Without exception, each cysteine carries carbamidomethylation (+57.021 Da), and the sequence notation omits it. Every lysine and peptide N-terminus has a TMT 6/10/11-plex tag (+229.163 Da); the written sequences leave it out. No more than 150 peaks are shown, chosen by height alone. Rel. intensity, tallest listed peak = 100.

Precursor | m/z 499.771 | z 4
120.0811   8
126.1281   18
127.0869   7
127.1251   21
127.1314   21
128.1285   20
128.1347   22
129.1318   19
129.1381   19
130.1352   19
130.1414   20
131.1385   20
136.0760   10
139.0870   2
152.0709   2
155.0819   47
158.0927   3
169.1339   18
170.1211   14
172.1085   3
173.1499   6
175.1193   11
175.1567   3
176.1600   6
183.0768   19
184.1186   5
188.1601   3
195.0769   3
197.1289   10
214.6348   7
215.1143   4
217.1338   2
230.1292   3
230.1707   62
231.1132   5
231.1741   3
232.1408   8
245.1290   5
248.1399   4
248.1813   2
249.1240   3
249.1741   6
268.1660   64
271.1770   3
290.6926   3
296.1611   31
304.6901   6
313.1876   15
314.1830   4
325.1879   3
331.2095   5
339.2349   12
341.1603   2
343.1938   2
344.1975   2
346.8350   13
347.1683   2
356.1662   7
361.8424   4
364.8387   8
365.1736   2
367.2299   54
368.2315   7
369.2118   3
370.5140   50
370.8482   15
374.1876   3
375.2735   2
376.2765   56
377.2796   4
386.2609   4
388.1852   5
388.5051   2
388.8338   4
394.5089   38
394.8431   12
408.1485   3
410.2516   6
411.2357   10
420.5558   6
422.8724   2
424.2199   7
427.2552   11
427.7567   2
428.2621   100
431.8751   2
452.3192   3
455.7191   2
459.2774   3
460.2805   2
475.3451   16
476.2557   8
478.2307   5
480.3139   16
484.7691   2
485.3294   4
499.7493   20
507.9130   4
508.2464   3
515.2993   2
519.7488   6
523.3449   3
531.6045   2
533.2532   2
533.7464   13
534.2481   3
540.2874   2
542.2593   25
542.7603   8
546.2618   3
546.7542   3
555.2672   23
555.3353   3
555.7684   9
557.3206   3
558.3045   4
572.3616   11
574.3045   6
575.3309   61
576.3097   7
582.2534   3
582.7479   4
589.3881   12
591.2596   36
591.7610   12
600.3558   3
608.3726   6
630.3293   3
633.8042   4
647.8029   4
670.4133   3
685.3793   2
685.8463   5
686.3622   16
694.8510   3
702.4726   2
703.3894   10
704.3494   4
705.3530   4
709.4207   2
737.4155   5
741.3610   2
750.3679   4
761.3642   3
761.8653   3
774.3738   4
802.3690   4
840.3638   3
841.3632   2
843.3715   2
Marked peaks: 230.17 = intact tag; 376.28 = y1; 367.23 = b1; 591.26 = b7 2+; 128.13 = reporter; 127.13 = reporter; 127.13 = reporter; 130.14 = reporter; 128.13 = reporter; 131.14 = reporter; 130.14 = reporter; 129.13 = reporter; 129.14 = reporter; 126.13 = reporter; 480.31 = b2; 475.35 = y2; 339.23 = a1; 591.76 = b7 2+ M+1; 589.39 = y3; 572.36 = y3-NH3; 136.08 = Imm-Y; 476.26 = y6-NH3 2+; 368.23 = b1 M+1; 608.37 = b3; 304.69 = b3 2+; 184.12 = b1 2+; 737.42 = b4; 685.85 = y9-H2O 2+; 582.75 = b7-NH3 2+; 647.80 = b8 2+; 377.28 = y1 M+1; 704.35 = b9 2+; 750.37 = y10-NH3 2+; 761.36 = b10 2+; 369.21 = b4 2+; 630.33 = y8 2+; 694.85 = y9 2+; 761.87 = b10 2+ M+1; 231.17 = intact tag M+1; 582.25 = b7-H2O 2+; 452.32 = a2; 702.47 = y4; 484.77 = y6 2+; 540.29 = y7-NH3 2+; 709.42 = a4
Peptide: HLQEYQDLLNVK and a calcium ion in place of two protons (+37.947 Da), position not fixed by the fragments
Estimated probability: 90%
From protein: Glial fibrillary acidic protein (Gfap, P03995); Position in protein: 342-353; Protein's organism: Mus musculus; Observed mass: 1995.055 Da

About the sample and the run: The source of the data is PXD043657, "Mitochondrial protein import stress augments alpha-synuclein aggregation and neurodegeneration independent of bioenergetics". The specimen is from Mus musculus. The sample: material: spinal cord, Triton X-100 insoluble fraction; extract: 0.5% Triton X-100 insoluble fraction. Proteolysis was carried out with trypsin. Run on Orbitrap Fusion Lumos.